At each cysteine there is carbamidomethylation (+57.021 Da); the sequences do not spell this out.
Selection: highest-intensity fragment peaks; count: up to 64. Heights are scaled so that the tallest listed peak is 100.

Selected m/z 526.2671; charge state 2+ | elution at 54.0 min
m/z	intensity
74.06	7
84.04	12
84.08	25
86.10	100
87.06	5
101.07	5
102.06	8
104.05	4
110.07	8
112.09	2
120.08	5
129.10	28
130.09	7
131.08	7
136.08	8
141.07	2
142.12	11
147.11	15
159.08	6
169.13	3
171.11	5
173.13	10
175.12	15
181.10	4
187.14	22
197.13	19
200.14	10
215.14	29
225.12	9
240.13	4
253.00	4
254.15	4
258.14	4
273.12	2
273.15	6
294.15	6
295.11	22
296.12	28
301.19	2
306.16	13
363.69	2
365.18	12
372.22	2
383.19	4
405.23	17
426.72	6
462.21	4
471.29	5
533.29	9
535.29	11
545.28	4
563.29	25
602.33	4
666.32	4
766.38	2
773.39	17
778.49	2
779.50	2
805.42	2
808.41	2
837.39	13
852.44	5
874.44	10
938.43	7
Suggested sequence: ITGNMGLAM[Oxidation]K, 99%
Modifications: oxidation on M9 | Chemical formula: C43H78N12O14S2 | Calculated monoisotopic mass: 1050.5202 Da | Precursor mass error: -0.5 ppm | Matched intensity: 54% | Bond coverage: 7 of 9 | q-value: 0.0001 | Order not shown by the fragments: G3-N4, G6-L7
Assigned peaks: 74.06 = immonium T, 84.08 = immonium K-NH3, 86.10 = immonium L/I, 87.06 = immonium N, 104.05 = immonium M, 129.10 = y_1-H2O, 130.09 = y_1-NH3, 147.11 = y_1, 187.14 = a_2, 197.13 = b_2-H2O, 215.14 = b_2, 254.15 = b_3-H2O, 273.12 = int(TGN), 294.15 = y_2, 301.19 = y_3-CH4SO, 365.18 = y_3, 471.29 = y_5-CH4SO, 535.29 = y_5, 602.33 = y_6-CH4SO, 666.32 = y_6, 773.39 = y_8-CH4SO, 837.39 = y_8, 874.44 = y_9-CH4SO, 938.43 = y_9

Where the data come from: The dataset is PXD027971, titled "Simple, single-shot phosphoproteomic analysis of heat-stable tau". Species in the dataset: Macaca mulatta and Rattus norvegicus. Sample details: material: dorsolateral prefrontal cortex; time: 15.5 years of age; age group: young; extract: heat-stable fraction, total lysate (unenriched). Cleavage enzyme: trypsin. These spectra were measured on Q Exactive.